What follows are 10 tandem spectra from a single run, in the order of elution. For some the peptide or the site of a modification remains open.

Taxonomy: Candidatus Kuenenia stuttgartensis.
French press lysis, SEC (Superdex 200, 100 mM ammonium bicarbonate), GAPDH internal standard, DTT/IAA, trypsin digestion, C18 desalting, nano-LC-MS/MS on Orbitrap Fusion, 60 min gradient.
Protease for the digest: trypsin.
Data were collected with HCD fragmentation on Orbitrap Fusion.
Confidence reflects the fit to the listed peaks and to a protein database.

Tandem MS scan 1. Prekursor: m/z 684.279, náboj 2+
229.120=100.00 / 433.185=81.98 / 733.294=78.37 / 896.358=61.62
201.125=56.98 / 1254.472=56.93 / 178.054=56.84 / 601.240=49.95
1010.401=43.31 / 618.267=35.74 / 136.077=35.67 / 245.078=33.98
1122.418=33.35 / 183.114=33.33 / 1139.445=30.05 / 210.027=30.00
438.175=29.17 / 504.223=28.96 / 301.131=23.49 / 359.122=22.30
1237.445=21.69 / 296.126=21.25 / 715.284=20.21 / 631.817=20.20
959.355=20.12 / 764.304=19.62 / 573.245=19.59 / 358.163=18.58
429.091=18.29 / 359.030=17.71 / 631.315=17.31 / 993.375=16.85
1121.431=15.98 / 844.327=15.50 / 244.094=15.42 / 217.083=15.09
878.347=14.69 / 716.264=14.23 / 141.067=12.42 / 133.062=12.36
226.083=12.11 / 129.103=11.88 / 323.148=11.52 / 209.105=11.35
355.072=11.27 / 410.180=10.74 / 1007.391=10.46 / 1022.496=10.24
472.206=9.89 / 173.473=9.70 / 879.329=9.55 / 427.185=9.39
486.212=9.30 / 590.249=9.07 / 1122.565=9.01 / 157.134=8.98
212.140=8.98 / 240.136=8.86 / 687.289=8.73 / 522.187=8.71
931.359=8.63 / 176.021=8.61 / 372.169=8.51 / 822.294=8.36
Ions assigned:
| m/z | ion |
|---|---|
| 133.062 | y(1) |
| 136.077 | imm. Y |
| 201.125 | a(2) |
| 209.105 | int AH |
| 217.083 | int DE-CO |
| 226.083 | int EN-H2O |
| 229.120 | b(2) |
| 244.094 | int EN |
| 245.078 | int DE |
| 296.126 | y(2) |
| 301.131 | int HY |
| 323.148 | int NAH |
| 358.163 | b(3) |
| 359.122 | int DEN |
| 372.169 | int AHY |
| 433.185 | y(3) |
| 438.175 | int DNAH |
| 472.206 | b(4) |
| 486.212 | y(4)-H2O |
| 504.223 | y(4) |
| 522.187 | int DENY |
| 601.240 | y(5)-NH3 |
| 618.267 | y(5) |
| 715.284 | y(6)-H2O |
| 716.264 | y(6)-NH3 |
| 733.294 | y(6) |
| 878.347 | y(7)-H2O |
| 879.329 | y(7)-NH3 |
| 896.358 | y(7) |
| 993.375 | y(8)-NH3 |
| 1010.401 | y(8) |
| 1121.431 | y(9)-H2O |
| 1122.418 | y(9)-NH3 |
| 1139.445 | y(9) |
| 1237.445 | y(10)-NH3 |
| 1254.472 | y(10) |
Matches: {"IDENYDNAHYN": "99%"}
Theoretical neutral mass: 1366.5426 Da

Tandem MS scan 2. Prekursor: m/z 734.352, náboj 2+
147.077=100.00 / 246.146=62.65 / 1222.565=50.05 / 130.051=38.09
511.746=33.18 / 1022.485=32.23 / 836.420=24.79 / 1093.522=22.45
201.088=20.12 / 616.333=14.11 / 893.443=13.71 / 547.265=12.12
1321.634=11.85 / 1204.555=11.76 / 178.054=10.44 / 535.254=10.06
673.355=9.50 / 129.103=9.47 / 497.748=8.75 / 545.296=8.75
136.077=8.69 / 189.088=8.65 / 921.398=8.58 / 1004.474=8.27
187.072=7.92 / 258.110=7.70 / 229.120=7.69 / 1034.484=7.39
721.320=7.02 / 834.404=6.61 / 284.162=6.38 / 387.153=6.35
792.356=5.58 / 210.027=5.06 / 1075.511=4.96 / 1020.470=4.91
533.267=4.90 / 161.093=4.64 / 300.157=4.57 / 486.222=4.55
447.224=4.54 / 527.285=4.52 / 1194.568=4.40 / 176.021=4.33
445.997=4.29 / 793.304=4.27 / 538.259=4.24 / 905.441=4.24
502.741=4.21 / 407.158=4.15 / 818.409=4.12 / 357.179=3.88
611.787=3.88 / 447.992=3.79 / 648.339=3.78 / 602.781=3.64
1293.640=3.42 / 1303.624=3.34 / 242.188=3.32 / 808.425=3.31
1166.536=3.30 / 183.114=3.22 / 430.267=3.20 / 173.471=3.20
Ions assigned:
| m/z | ion |
|---|---|
| 130.051 | y(1)-NH3 |
| 136.077 | imm. Y |
| 147.077 | y(1) |
| 161.093 | a(2) |
| 187.072 | int DA |
| 189.088 | b(2) |
| 201.088 | int EA |
| 229.120 | y(2)-NH3 |
| 242.188 | int LK |
| 246.146 | y(2) |
| 258.110 | int GEA |
| 284.162 | b(3)-H2O |
| 300.157 | int AEV |
| 357.179 | y(3)-H2O |
| 387.153 | int GEAE |
| 407.158 | int DAGY |
| 430.267 | b(4) |
| 447.224 | b(9)++ |
| 502.741 | b(10)-H2O++ |
| 511.746 | b(10)++ |
| 527.285 | b(5)-H2O |
| 538.259 | b(11)-H2O++ |
| 545.296 | b(5) |
| 547.265 | b(11)++ |
| 602.781 | b(12)-H2O++ |
| 611.787 | b(12)++ |
| 616.333 | b(6) |
| 673.355 | b(7) |
| 808.425 | a(8) |
| 818.409 | b(8)-H2O |
| 836.420 | b(8) |
| 893.443 | b(9) |
| 1004.474 | b(10)-H2O |
| 1022.485 | b(10) |
| 1075.511 | b(11)-H2O |
| 1093.522 | b(11) |
| 1166.536 | y(11) |
| 1194.568 | a(12) |
| 1204.555 | b(12)-H2O |
| 1222.565 | b(12) |
| 1293.640 | a(13) |
| 1303.624 | b(13)-H2O |
| 1321.634 | b(13) |
Matches: {"TSLKDAGYGEAEVQ": "99%"}
Theoretical neutral mass: 1466.6889 Da

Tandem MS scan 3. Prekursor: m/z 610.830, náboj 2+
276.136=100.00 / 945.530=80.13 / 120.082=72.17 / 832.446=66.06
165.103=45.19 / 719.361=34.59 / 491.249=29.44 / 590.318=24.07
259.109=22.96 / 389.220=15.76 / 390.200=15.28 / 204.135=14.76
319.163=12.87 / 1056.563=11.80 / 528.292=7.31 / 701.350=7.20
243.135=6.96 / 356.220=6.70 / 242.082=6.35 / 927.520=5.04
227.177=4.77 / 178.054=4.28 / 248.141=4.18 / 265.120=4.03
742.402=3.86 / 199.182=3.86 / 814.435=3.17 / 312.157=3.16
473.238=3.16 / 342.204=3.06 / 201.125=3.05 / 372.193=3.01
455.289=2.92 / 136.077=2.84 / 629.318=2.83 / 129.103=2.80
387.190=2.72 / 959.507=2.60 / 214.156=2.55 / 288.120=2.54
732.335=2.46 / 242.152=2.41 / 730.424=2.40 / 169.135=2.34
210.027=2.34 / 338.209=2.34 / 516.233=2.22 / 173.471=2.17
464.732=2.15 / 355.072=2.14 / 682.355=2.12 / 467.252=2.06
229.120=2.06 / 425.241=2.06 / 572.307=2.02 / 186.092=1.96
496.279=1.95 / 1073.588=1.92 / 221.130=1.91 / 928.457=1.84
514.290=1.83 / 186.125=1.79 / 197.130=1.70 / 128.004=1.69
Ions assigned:
| m/z | ion |
|---|---|
| 120.082 | imm. F |
| 129.103 | y(1)-H2O |
| 186.125 | y(2)-H2O |
| 199.182 | int IL-CO |
| 201.125 | int VT |
| 204.135 | y(2) |
| 214.156 | int QI-CO |
| 227.177 | int IL |
| 229.120 | int EV |
| 242.152 | int QI |
| 243.135 | int LE |
| 248.141 | a(2) |
| 259.109 | b(2)-NH3 |
| 276.136 | b(2) |
| 288.120 | int TAD |
| 319.163 | y(3) |
| 338.209 | int ILE-H2O |
| 342.204 | int LEV |
| 356.220 | int ILE |
| 372.193 | b(3)-NH3 |
| 387.190 | int VTAD |
| 389.220 | b(3) |
| 390.200 | y(4) |
| 455.289 | int ILEV |
| 473.238 | y(5)-H2O |
| 491.249 | y(5) |
| 528.292 | y(10)-H2O++ |
| 572.307 | y(6)-H2O |
| 590.318 | y(6) |
| 701.350 | y(7)-H2O |
| 719.361 | y(7) |
| 730.424 | b(6) |
| 814.435 | b(7)-NH3 |
| 832.446 | y(8) |
| 927.520 | y(9)-H2O |
| 945.530 | y(9) |
| 1056.563 | y(10)-NH3 |
| 1073.588 | y(10) |
Matches: {"FQILEVTADGK": "99%"}
Theoretical neutral mass: 1219.6449 Da

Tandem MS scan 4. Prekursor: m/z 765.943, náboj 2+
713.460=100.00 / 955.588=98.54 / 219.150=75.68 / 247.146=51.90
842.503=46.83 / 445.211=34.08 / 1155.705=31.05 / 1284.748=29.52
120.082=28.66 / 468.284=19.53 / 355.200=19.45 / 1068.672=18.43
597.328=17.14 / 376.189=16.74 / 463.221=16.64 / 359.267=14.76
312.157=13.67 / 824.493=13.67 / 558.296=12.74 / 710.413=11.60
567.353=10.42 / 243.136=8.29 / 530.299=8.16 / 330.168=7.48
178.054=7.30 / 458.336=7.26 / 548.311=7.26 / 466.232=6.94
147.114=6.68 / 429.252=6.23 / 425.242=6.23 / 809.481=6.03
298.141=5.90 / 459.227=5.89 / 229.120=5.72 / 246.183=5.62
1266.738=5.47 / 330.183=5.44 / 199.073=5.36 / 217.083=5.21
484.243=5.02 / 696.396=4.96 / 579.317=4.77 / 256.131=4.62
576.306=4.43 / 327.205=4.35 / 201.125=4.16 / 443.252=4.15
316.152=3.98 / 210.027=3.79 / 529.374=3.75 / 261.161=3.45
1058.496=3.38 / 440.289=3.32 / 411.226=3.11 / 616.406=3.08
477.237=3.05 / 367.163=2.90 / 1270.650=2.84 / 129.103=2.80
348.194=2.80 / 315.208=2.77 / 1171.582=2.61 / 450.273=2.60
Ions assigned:
| m/z | ion |
|---|---|
| 120.082 | imm. F |
| 129.103 | y(1)-H2O |
| 147.114 | y(1) |
| 199.073 | int ES-H2O |
| 201.125 | int SI |
| 217.083 | int ES |
| 219.150 | a(2) |
| 229.120 | int VE |
| 243.136 | int LE |
| 246.183 | y(2) |
| 247.146 | b(2) |
| 256.131 | int PSA |
| 298.141 | int VES-H2O |
| 312.157 | int ESI-H2O |
| 316.152 | int VES |
| 330.168 | int ESI |
| 348.194 | a(3) |
| 355.200 | int PSAV |
| 359.267 | y(3) |
| 376.189 | b(3) |
| 443.252 | int ESIL |
| 445.211 | b(4)-H2O |
| 458.336 | y(4) |
| 463.221 | b(4) |
| 468.284 | int PSAVI |
| 529.374 | y(5) |
| 548.311 | a(5) |
| 558.296 | b(5)-H2O |
| 567.353 | int PSAVIV |
| 576.306 | b(5) |
| 616.406 | y(6) |
| 713.460 | y(7) |
| 824.493 | y(8)-H2O |
| 842.503 | y(8) |
| 955.588 | y(9) |
| 1068.672 | y(10) |
| 1155.705 | y(11) |
| 1266.738 | y(12)-H2O |
| 1284.748 | y(12) |
Matches: {"FVESILEPSAVIVK": "99%"}
Theoretical neutral mass: 1529.8705 Da

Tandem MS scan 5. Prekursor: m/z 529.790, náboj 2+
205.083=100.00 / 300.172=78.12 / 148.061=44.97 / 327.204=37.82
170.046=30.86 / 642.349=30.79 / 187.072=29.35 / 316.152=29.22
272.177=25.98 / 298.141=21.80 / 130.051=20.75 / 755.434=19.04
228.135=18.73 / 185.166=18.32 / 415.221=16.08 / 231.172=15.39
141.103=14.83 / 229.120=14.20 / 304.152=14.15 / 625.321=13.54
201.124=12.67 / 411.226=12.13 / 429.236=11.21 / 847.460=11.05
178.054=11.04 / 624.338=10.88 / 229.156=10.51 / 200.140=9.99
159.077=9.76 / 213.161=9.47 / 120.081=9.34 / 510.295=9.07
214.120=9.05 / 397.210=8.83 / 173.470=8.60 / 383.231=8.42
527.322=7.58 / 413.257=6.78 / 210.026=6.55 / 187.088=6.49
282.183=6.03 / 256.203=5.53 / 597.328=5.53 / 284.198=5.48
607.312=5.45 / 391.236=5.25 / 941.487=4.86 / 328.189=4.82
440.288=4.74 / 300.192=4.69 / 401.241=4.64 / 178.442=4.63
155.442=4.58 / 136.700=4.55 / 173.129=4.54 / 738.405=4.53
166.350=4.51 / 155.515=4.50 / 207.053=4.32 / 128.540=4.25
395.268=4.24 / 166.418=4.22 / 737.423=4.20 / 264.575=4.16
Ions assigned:
| m/z | ion |
|---|---|
| 130.051 | y(1)-H2O |
| 148.061 | y(1) |
| 185.166 | int LV-CO |
| 187.072 | y(2)-H2O |
| 200.140 | int NL-CO |
| 201.124 | a(2) |
| 205.083 | y(2) |
| 213.161 | int LV |
| 214.120 | int VN |
| 228.135 | int NL |
| 229.120 | b(2) |
| 282.183 | int SLV-H2O |
| 298.141 | b(3)-H2O |
| 300.192 | int SLV |
| 304.152 | y(3) |
| 316.152 | b(3) |
| 327.204 | int LVN |
| 401.241 | a(4) |
| 411.226 | b(4)-H2O |
| 415.221 | int DSLV |
| 429.236 | b(4) |
| 440.288 | int LVNL |
| 510.295 | b(5)-H2O |
| 624.338 | b(6)-H2O |
| 625.321 | b(6)-NH3 |
| 642.349 | b(6) |
| 737.423 | b(7)-H2O |
| 738.405 | b(7)-NH3 |
| 755.434 | b(7) |
Matches: {"IDSLVNLVGE": "99%"}
Theoretical neutral mass: 1057.5655 Da

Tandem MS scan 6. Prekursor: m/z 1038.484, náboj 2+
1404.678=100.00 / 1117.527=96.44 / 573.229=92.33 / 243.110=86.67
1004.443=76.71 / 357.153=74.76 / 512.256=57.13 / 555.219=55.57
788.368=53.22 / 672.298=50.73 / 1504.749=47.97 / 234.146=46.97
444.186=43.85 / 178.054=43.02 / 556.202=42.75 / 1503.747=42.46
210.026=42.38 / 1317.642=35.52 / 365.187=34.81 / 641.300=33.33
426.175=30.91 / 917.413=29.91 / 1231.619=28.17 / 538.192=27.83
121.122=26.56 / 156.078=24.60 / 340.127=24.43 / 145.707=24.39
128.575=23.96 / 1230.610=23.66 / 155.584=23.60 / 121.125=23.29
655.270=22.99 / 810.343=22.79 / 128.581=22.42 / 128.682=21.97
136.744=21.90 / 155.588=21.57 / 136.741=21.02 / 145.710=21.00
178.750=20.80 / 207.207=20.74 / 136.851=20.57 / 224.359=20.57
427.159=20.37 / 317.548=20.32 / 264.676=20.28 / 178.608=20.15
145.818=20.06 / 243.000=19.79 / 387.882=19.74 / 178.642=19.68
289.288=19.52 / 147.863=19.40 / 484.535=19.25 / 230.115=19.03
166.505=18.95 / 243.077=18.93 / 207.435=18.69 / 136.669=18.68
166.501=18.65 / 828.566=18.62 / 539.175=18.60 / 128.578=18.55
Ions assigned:
| m/z | ion |
|---|---|
| 234.146 | y(2) |
| 243.110 | b(2) |
| 340.127 | b(3)-NH3 |
| 357.153 | b(3) |
| 365.187 | y(3) |
| 426.175 | b(4)-H2O |
| 427.159 | b(4)-NH3 |
| 444.186 | b(4) |
| 512.256 | y(4) |
| 555.219 | b(5)-H2O |
| 556.202 | b(5)-NH3 |
| 573.229 | b(5) |
| 641.300 | y(5) |
| 655.270 | b(6)-NH3 |
| 672.298 | b(6) |
| 788.368 | y(6) |
| 917.413 | y(7) |
| 1004.443 | y(8) |
| 1117.527 | y(9) |
| 1230.610 | y(10) |
| 1231.619 | y(10) isotope |
| 1317.642 | y(11) |
| 1404.678 | y(12) |
| 1503.747 | y(13) |
| 1504.749 | y(13) isotope |
Matches: {"(cam)-ANNSEVSSILSEFEFMSK": "70%", "another sequence or form": "30%"}

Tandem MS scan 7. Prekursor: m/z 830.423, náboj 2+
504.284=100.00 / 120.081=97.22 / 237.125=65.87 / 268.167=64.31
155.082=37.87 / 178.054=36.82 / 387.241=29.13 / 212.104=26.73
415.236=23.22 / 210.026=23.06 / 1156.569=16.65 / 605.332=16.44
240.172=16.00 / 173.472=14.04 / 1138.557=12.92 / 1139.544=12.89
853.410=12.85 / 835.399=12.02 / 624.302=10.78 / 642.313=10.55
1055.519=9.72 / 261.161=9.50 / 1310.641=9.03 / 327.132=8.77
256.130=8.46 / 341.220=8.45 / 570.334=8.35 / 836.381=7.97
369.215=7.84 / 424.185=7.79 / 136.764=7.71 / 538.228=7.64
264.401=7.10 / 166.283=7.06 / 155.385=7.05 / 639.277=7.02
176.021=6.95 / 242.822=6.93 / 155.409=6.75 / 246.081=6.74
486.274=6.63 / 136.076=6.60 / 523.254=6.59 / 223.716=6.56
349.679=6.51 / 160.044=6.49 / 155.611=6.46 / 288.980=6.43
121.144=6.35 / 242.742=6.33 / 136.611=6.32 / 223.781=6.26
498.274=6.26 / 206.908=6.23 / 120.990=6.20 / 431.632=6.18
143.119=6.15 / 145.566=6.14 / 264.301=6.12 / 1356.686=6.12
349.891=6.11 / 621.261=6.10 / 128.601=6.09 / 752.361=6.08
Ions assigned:
| m/z | ion |
|---|---|
| 120.081 | imm. F |
| 237.125 | y(2) |
| 256.130 | int TPG |
| 268.167 | int PGL |
| 327.132 | int NPD |
| 369.215 | int LTPG |
| 415.236 | int PGLF |
| 424.185 | int PNPD |
| 504.284 | y(5) |
| 538.228 | int PNPDN |
| 605.332 | y(6) |
| 639.277 | int PNPDNT |
| 642.313 | int PDNTLT |
| 1055.519 | b(10) |
| 1138.557 | b(11)-H2O |
| 1139.544 | b(11)-NH3 |
| 1156.569 | b(11) |
| 1310.641 | b(13) |
| 1356.686 | y(13) |
Matches: {"GVFPNPDNTLTPGLFA": "90%"}
Theoretical neutral mass: 1658.8304 Da

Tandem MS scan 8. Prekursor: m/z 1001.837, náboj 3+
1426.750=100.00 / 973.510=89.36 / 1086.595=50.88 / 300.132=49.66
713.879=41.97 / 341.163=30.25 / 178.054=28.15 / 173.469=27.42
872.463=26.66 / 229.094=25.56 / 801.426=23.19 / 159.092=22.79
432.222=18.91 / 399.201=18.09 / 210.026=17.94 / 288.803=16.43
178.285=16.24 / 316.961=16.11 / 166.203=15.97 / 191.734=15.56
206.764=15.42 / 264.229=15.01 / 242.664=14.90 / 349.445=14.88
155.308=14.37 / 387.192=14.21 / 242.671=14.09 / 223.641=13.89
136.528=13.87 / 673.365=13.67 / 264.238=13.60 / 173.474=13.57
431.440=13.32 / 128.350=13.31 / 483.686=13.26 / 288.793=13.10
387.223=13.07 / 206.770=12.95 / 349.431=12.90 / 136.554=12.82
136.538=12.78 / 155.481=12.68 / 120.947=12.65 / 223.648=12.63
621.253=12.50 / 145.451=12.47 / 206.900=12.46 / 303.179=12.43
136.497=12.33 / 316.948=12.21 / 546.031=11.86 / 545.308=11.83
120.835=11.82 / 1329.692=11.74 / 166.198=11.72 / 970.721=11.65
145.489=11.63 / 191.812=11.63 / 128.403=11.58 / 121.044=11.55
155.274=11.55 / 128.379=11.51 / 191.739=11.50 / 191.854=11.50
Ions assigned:
| m/z | ion |
|---|---|
| 159.092 | imm. W |
| 229.094 | b(2) |
| 300.132 | b(3) |
| 303.179 | y(3) |
| 341.163 | int PGW |
| 399.201 | b(4) |
| 432.222 | y(4) |
| 545.308 | y(5) |
| 673.365 | y(6) |
| 713.879 | y(13)++ |
| 801.426 | y(7) |
| 872.463 | y(8) |
| 973.510 | y(9) |
| 1086.595 | y(10) |
| 1329.692 | y(12) |
| 1426.750 | y(13) |
Matches: {"(cam)-GNAVSFGEFGLQALEPGWITAQQIEAGR": "40%", "another sequence or form": "60%"}

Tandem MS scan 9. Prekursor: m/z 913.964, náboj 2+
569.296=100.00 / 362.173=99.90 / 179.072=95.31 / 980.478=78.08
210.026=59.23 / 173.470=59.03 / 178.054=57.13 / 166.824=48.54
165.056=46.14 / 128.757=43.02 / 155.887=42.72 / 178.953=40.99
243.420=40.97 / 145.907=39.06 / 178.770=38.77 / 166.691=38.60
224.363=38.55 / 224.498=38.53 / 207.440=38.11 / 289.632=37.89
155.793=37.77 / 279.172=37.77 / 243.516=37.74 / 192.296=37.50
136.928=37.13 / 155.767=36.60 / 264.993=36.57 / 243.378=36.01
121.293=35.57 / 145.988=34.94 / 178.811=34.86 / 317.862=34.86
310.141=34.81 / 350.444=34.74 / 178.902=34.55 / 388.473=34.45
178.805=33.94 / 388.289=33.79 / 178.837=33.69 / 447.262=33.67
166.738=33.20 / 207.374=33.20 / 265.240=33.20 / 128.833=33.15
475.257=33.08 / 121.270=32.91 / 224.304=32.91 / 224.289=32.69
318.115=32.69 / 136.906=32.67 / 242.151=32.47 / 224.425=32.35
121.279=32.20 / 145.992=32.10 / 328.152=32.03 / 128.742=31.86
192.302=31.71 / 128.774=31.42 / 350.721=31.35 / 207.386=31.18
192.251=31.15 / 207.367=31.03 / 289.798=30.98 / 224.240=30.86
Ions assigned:
| m/z | ion |
|---|---|
| 279.172 | y(2) |
| 362.173 | b(3) |
| 447.262 | a(4) |
| 475.257 | b(4) |
| 980.478 | b(8) |
Matches: {"VFDIVDQYPETLQIF": "60%", "another sequence or form": "40%"}

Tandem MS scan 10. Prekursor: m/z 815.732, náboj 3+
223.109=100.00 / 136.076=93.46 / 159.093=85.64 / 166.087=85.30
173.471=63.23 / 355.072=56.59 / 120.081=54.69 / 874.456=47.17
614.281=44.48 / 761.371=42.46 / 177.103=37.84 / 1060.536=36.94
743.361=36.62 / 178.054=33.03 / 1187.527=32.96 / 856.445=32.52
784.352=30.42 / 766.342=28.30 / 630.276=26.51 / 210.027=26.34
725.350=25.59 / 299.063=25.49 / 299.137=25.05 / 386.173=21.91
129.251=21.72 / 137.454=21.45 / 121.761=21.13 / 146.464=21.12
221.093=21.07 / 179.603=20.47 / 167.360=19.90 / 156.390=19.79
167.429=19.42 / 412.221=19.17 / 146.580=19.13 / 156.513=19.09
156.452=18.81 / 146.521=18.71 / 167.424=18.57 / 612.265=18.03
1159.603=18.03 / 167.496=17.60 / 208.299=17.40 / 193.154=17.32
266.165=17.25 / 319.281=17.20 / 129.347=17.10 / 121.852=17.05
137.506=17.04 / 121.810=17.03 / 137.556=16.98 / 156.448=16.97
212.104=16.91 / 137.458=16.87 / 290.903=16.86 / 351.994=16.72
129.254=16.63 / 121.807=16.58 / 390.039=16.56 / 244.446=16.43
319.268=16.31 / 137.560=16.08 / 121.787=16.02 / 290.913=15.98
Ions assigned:
| m/z | ion |
|---|---|
| 120.081 | imm. F |
| 136.076 | imm. Y |
| 159.093 | imm. W |
| 166.087 | y(1) |
| 223.109 | y(2) |
| 299.137 | int PNS |
| 386.173 | y(3) |
| 412.221 | int PNSL |
| 614.281 | int PNSLSD |
| 630.276 | b(7)-H2O |
| 743.361 | b(8)-H2O |
| 761.371 | b(8) |
| 856.445 | b(9)-H2O |
| 874.456 | b(9) |
| 1060.536 | b(10) |
| 1159.603 | b(11) |
| 1187.527 | y(11) |
Matches: {"ISSTDGSLIWVVPNSLSDSTYGF": "90%"}
Theoretical neutral mass: 2444.1747 Da